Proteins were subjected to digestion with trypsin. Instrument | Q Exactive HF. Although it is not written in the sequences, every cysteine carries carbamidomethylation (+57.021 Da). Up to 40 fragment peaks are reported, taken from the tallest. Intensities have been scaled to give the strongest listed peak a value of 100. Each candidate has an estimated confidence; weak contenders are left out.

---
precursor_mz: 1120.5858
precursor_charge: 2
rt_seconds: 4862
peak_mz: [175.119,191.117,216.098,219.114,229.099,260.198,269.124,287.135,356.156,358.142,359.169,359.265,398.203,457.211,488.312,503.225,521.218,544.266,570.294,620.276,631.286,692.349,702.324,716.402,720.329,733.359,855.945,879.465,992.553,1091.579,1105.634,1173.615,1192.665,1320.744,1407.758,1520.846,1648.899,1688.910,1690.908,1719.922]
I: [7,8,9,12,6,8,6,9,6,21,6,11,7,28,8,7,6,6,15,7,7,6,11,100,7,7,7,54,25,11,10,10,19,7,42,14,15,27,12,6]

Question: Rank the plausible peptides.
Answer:
* FAAGSSAGAISQSIIYPMEVLK - confident, 99%

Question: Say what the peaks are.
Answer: 191.117 (a2) | 216.098 (int. SQ) | 219.114 (b2) | 229.099 (int. PM) | 260.198 (y2) | 287.135 (int. AAGS) | 358.142 (int. PME) | 359.265 (y3) | 457.211 (int. PMEV) | 488.312 (y4) | 503.225 (b6-H2O) | 570.294 (int. PMEVL) | 631.286 (b8-H2O) | 702.324 (b9-H2O) | 716.402 (y6) | 720.329 (b9) | 879.465 (y7) | 992.553 (y8) | 1105.634 (y9) | 1192.665 (y10) | 1407.758 (y12) | 1520.846 (y13) | 1648.899 (y15) | 1719.922 (y16)

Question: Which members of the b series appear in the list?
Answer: b2 and b9.

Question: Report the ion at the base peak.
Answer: What appears at m/z 716.402 is y6, namely the last 6 residues (PMEVLK), charge 1+.

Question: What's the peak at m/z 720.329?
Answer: m/z 720.329 represents b9, namely the first 9 residues (FAAGSSAGA), charge 1+.

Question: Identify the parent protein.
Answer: EF-hand domain-containing protein (DPMN_154552, A0A9D4FNP6), residues 287 to 308.